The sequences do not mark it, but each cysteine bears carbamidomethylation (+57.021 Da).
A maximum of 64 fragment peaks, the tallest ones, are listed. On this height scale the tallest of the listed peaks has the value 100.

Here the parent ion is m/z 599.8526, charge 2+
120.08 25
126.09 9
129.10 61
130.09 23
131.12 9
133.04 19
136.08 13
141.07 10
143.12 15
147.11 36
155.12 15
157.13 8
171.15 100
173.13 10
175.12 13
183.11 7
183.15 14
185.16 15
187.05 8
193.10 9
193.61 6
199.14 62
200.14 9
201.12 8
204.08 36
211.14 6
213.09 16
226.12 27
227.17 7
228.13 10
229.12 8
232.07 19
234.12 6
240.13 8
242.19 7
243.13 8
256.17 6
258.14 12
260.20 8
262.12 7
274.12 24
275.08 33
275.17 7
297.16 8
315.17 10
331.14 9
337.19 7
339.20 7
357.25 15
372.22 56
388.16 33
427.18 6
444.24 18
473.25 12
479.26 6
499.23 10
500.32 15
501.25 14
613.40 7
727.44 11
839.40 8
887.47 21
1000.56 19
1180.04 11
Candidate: VVLCNLKPQK
Chance of being right: 99%
Alternative assignments: nothing close
Modifications: only the fixed ones; Chemical formula: C53H95N15O14S; Monoisotopic mass: 1197.6904 Da; Precursor error: +0.2 ppm; Explained intensity: 48%; Protein match: Tyrosine--tRNA ligase, cytoplasmic (YARS1, P54577); Observed mass: 1197.691 Da; Termini: one end was not made by the enzyme
Fragment assignments: 129.10 is y1-18, 130.09 is y1-17, 133.04 is imm(C(cam)), 147.11 is y1, 171.15 is a2, 199.14 is b2, 258.14 is y2-17, 275.17 is y2, 372.22 is y3, 388.16 is LCN internal, 444.24 is y7(2+), 500.32 is y4, 501.25 is LCNL internal, 613.40 is y5, 727.44 is y6, 887.47 is y7, 1000.56 is y8

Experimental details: The sample analysed here came from Homo sapiens. The sample: strain: OCI-AML5; material: cells. The digest was prepared with trypsin. Fragmentation by HCD; spectra measured on Q Exactive HF.